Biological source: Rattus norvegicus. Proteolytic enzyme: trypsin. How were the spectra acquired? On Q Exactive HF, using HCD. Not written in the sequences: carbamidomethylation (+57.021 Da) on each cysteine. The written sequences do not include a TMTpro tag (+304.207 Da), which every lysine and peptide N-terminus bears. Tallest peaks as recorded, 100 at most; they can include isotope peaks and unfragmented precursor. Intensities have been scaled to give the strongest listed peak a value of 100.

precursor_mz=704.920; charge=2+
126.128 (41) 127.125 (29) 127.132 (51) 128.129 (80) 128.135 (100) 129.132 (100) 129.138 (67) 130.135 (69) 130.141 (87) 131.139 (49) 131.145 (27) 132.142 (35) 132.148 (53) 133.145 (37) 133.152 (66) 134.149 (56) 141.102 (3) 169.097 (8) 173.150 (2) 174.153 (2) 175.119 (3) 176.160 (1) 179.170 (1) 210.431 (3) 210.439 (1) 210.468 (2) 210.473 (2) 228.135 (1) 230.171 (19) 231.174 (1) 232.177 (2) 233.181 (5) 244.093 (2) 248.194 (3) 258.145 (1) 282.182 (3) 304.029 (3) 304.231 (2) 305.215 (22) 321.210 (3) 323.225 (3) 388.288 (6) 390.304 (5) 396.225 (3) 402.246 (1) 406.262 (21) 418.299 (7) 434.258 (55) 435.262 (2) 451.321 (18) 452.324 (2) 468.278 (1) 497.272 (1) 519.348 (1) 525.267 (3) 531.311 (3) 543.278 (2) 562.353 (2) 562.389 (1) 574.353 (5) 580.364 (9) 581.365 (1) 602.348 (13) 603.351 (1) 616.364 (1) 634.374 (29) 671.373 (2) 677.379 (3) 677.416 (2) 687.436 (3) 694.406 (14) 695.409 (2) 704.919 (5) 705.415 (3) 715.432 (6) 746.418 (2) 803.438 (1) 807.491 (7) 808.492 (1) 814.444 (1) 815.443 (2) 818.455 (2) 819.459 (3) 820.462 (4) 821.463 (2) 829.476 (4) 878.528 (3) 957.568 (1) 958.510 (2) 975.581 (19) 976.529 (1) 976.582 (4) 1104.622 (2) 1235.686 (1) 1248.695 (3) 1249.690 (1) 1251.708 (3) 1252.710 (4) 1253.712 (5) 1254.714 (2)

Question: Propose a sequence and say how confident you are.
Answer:
* EPALNEK (prob. 99%)

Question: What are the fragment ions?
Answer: 451.321 y1, 580.364 y2, 694.406 y3, 807.491 y4, 878.528 y5, 975.581 y6, 434.258 b1, 531.311 b2, 602.348 b3, 715.432 b4, 829.476 b5, 958.510 b6, 562.353 y2-H2O, 677.379 y3-NH3, 957.568 y6-H2O, 406.262 a1, 574.353 a3, 687.436 a4, 704.919 prec++, 141.102 int PA-CO, 169.097 int PA, 228.135 int LN, 244.093 int NE, 282.182 int PAL, 396.225 int PALN, 525.267 int PALNE, 305.215 tag ion, 126.128 tag reporter, 127.125 tag reporter, 127.132 tag reporter, 128.129 tag reporter, 128.135 tag reporter, 129.132 tag reporter, 129.138 tag reporter, 130.135 tag reporter, 130.141 tag reporter, 131.139 tag reporter, 131.145 tag reporter, 132.142 tag reporter, 132.148 tag reporter, 133.145 tag reporter, 133.152 tag reporter, 134.149 tag reporter, 435.262 b1 13C, 452.324 y1 13C, 581.365 y2 13C, 603.351 b3 13C, 695.409 y3 13C, 705.415 prec++ 13C, 808.492 y4 13C, 976.582 y6 13C